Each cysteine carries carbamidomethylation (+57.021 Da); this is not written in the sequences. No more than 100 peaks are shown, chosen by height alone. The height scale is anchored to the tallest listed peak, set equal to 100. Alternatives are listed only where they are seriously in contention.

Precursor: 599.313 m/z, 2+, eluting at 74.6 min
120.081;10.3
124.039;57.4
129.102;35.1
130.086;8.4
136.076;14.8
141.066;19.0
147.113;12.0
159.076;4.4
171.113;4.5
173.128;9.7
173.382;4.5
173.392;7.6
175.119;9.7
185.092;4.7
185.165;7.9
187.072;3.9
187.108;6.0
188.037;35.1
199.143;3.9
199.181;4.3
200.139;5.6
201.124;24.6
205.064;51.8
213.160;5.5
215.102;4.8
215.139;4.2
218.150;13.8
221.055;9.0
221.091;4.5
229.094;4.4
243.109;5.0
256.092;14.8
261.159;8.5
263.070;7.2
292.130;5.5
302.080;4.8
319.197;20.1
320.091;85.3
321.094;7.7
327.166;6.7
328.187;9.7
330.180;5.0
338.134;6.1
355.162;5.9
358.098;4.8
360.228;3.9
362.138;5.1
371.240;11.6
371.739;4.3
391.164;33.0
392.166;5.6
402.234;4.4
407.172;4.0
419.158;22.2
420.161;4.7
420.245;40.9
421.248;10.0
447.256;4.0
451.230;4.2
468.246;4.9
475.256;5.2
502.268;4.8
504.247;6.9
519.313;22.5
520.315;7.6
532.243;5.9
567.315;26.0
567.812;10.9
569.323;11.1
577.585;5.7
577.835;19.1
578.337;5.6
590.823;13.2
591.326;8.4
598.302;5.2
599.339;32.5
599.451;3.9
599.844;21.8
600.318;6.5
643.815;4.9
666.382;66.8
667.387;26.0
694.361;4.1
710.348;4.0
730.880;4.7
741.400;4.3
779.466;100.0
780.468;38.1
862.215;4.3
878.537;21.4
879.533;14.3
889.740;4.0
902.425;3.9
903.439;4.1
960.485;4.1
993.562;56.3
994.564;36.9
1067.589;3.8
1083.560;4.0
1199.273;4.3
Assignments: 147.113 y1 +K, 218.150 y2 +A, 319.197 y3 +T, 420.245 y4 +T, 519.313 y5 +V, 666.382 y6 +F, 779.466 y7 +I, 878.537 y8 +V, 993.562 y9 +D, 205.064 b2 +GM[Oxidation], 320.091 b3 +D, 419.158 b4 +V, 532.243 b5 +I, 129.102 y1-H2O, 130.086 y1-NH3, 200.139 y2-H2O, 201.124 y2-NH3, 402.234 y4-H2O, 141.066 b2-CH4SO, 256.092 b3-CH4SO, 302.080 b3-H2O, 355.162 b4-CH4SO, 468.246 b5-CH4SO, 391.164 a4, 504.247 a5, 567.315 p-CH4SO^2, 185.165 int VI-CO, 187.108 int DV-CO, 213.160 int VI, 215.102 int DV, 261.159 int IF, 263.070 int M[Oxidation]D, 328.187 int DVI, 360.228 int VIF, 362.138 int M[Oxidation]DV, 475.256 int DVIF, 120.081 immonium F, 321.094 b3 isotope, 392.166 a4 isotope, 420.161 b4 isotope, 421.248 y4 isotope, 520.315 y5 isotope, 567.812 p-CH4SO^2 isotope, 667.387 y6 isotope, 780.468 y7 isotope, 879.533 y8 isotope, 994.564 y9 isotope
Best candidate: GM[Oxidation]DVIFVTTAK (confident)
Molecular formula: C53H88N12O17S
Bonds covered: 9 of 10
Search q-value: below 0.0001

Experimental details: Sample conditions: organism: human gut microbiota; material: fecal microbes (stool). The proteins underwent trypsin digestion. Mass spectrometer: Orbitrap Fusion. Fragmentation method: HCD.